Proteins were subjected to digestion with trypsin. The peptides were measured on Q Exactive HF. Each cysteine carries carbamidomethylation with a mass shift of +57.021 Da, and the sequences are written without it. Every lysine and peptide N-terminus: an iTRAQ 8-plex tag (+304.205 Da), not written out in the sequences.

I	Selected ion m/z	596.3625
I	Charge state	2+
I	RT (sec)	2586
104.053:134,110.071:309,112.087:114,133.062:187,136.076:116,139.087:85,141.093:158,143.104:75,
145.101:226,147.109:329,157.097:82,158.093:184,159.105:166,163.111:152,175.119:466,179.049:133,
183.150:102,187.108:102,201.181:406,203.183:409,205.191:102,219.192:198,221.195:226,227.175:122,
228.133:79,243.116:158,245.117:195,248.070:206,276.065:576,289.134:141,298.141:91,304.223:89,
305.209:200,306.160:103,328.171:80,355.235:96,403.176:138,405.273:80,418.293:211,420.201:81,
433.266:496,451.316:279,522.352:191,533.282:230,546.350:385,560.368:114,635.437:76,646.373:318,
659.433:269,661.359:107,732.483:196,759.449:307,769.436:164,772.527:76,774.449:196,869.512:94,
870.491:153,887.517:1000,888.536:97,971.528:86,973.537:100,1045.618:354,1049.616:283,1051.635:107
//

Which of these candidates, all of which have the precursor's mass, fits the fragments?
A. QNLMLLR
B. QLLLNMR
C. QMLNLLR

B, sequence QLLLNMR. The b and y ions that match come to 3 for A, 10 for B and 3 for C.

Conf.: confident
Marked peaks: b_1 433.27, y_1 175.12, b_2 546.35, y_5 646.37, y_6 759.45, b_3 659.43, y_4 533.28, whole tag 305.21, y_1-17 158.09, y_2-17 289.13, y_3-17 403.18, imm. M 104.05, imm. R-17 112.09, y_2 306.16, y_3 420.20, a_1 405.27, b_4 772.53